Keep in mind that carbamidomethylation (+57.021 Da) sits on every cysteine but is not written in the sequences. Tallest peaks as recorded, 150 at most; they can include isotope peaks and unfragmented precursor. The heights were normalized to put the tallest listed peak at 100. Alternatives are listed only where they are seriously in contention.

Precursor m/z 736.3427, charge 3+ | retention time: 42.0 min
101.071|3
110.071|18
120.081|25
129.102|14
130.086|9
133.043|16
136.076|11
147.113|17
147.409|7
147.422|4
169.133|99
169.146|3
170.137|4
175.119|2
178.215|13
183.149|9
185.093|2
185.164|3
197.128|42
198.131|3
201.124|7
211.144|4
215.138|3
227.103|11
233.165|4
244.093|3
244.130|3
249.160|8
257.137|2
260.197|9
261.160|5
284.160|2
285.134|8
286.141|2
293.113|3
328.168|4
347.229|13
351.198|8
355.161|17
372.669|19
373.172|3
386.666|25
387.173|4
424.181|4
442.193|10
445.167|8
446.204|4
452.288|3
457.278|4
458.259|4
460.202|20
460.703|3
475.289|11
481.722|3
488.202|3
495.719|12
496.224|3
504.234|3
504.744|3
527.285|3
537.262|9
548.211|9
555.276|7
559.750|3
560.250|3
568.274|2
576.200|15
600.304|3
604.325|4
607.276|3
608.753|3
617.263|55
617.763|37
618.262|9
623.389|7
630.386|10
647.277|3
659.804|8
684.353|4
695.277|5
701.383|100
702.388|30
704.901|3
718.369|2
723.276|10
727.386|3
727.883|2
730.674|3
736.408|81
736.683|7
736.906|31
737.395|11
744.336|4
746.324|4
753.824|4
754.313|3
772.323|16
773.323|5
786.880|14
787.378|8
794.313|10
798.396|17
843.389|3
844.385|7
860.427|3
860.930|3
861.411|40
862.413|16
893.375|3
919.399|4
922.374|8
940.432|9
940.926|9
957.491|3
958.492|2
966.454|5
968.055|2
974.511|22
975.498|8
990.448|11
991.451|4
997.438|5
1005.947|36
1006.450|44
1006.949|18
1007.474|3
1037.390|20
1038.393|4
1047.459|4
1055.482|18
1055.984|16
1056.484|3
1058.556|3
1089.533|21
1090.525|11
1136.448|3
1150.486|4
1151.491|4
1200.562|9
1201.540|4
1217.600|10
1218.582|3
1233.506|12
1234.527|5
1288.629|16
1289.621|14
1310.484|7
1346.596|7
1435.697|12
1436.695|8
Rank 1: PVMCFHFAQDLCPEQSLK
Certainty: very high
Chemical formula: C97H147N25O28S3; Calculated monoisotopic mass: 2206.0010 Da; Precursor mass error: +2.4 ppm; Explained intensity: 73%; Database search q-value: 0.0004; Precursor neutral mass: 2206.006 Da
Annotated peaks: 101.071 is imm(Q); 110.071 is imm(H); 120.081 is imm(F); 129.102 is y1-H2O; 130.086 is y1-NH3; 133.043 is imm(C(cam)); 147.113 is y1; 169.133 is a2; 170.137 is a2 M+1; 197.128 is b2; 198.131 is b2 M+1; 201.124 is SL internal; 227.103 is PE internal; 244.093 is QD internal; 257.137 is FH-CO internal; 260.197 is y2; 285.134 is FH internal; 286.141 is FH internal M+1; 328.168 is b3; 347.229 is y3; 351.198 is y6++; 355.161 is PEQ internal; 386.666 is b6++; 387.173 is b6++ M+1; 442.193 is PEQS internal; 445.167 is CFH internal; 457.278 is y4-H2O; 458.259 is y4-NH3; 460.202 is b7++; 460.703 is b7++ M+1; 475.289 is y4; 488.202 is b4; 495.719 is b8++; 496.224 is b8++ M+1; 555.276 is PEQSL internal; 559.750 is b9++; 560.250 is b9++ M+1; 576.200 is MCFH internal; 604.325 is y5; 608.753 is b10-NH3++; 617.263 is b10++; 617.763 is b10++ M+1; 618.262 is b10++ M+2; 684.353 is y6-NH3; 701.383 is y6; 702.388 is y6 M+1; 730.674 is precursor-NH3+++; 744.336 is a6; 753.824 is b12++; 754.313 is b6-H2O; 772.323 is b6; 773.323 is b6 M+1; 786.880 is y13++; 787.378 is y13++ M+1; 843.389 is y7-H2O; 844.385 is y7-NH3; 860.427 is y14++; 860.930 is y14++ M+1; 861.411 is y7; 862.413 is y7 M+1; 919.399 is b7; 922.374 is b15-NH3++; 940.432 is y15++; 940.926 is y15++ M+1; 957.491 is y8-NH3; 958.492 is y8-NH3 M+1; 974.511 is y8; 975.498 is y8 M+1; 990.448 is b8; 991.451 is b8 M+1; 997.438 is y16-NH3++; 1005.947 is y16++; 1006.450 is y16++ M+1; 1006.949 is y16++ M+2; 1055.482 is y17++; 1055.984 is y17++ M+1; 1056.484 is y17++ M+2; 1089.533 is y9; 1090.525 is y9 M+1; 1200.562 is y10-NH3; 1217.600 is y10; 1233.506 is b10; 1234.527 is b10 M+1; 1288.629 is y11; 1289.621 is y11 M+1; 1346.596 is b11; 1435.697 is y12; 1436.695 is y12 M+1

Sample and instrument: The sample: run type: standard; material: synthetic tryptic peptide pool. The instrument was Orbitrap Fusion ETD, and the fragmentation method was HCD. No biological sample was used; the peptides were synthesised.